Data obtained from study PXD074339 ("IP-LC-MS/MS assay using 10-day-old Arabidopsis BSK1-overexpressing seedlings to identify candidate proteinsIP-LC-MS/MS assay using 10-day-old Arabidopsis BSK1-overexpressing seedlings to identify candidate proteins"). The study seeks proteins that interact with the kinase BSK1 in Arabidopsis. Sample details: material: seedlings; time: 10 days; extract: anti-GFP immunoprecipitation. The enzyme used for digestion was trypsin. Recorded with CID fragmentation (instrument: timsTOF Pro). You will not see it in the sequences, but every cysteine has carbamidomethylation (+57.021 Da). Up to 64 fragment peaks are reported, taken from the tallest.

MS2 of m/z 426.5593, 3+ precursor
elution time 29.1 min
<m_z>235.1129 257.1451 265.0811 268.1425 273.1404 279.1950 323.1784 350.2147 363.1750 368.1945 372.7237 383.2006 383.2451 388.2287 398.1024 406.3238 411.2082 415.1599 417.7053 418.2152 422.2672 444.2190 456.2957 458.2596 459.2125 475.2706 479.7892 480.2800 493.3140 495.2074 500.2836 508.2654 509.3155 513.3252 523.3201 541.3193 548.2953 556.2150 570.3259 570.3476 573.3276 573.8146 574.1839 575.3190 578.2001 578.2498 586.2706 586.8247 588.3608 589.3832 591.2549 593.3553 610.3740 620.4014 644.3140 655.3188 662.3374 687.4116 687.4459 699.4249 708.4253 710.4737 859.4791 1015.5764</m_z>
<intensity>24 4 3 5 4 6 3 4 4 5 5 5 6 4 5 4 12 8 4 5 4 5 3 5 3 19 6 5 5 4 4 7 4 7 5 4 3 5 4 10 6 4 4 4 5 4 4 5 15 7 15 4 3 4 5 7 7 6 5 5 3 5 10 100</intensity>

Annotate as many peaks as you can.
388.2287: y3 +VNR, 475.2706: y4 +S, 588.3608: y5 +I, 687.4116: y6 +V, 422.2672: y7++ +R, 1015.5764: y9 +GD, 591.2549: b5, 570.3259: y5-H2O, 235.1129: a2, 456.2957: int RVIS

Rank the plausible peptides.
DFGDRVISVNR
Chance of being right: 95%

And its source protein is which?
Glycine-rich RNA-binding protein RZ1C (RZ1C, Q8RWN5), residues 72 to 82; number of other genes with the same peptide: 2.

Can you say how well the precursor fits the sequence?
Expected m/z 426.5581; deviation +2.9 ppm.